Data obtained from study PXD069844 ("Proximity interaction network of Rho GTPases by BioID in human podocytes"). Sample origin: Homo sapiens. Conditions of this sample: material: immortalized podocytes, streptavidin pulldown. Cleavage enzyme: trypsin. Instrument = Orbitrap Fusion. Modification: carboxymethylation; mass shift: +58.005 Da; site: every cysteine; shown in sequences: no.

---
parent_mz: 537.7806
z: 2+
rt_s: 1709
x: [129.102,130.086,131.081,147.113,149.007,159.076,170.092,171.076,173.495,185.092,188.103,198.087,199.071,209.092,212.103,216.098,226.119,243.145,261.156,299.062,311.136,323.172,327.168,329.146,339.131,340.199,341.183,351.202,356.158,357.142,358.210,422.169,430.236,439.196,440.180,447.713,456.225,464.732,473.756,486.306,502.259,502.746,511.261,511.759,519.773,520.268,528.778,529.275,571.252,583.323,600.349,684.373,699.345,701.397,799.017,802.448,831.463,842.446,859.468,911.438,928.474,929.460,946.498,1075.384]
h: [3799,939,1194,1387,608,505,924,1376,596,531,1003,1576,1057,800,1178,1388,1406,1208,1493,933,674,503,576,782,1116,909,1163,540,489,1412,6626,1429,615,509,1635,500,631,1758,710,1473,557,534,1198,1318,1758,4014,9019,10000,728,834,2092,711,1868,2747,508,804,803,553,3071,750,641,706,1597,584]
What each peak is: 147.113 (y1 +K), 261.156 (y2 +N), 358.210 (y3 +P), 486.306 (y4 +K), 600.349 (y5 +N), 701.397 (y6 +T), 351.202 (y6++), 802.448 (y7 +T), 859.468 (y8 +G), 430.236 (y8++), 946.498 (y9 +S), 473.756 (y9++), 216.098 (b2 +QS), 464.732 (b9++), 129.102 (y1-H2O), 130.086 (y1-NH3), 243.145 (y2-H2O), 340.199 (y3-H2O), 341.183 (y3-NH3), 583.323 (y5-NH3), 684.373 (y6-NH3), 842.446 (y8-NH3), 198.087 (b2-H2O), 199.071 (b2-NH3), 356.158 (b4-H2O), 357.142 (b4-NH3), 571.252 (b6-H2O), 699.345 (b7-H2O), 188.103 (a2), 528.778 (p-H2O++), 131.081 (int(GT-CO)), 159.076 (int(GT)), 212.103 (int(PN)), 529.275 (p-H2O++ iso1)
Proposed sequence: QSGTTNKPNK, 99%
Calculated monoisotopic mass: 1073.5465 Da
Matched intensity: 70%
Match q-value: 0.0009
From protein: Filamin-A (FLNA, P21333)
Residues: 1366-1375
Species: Homo sapiens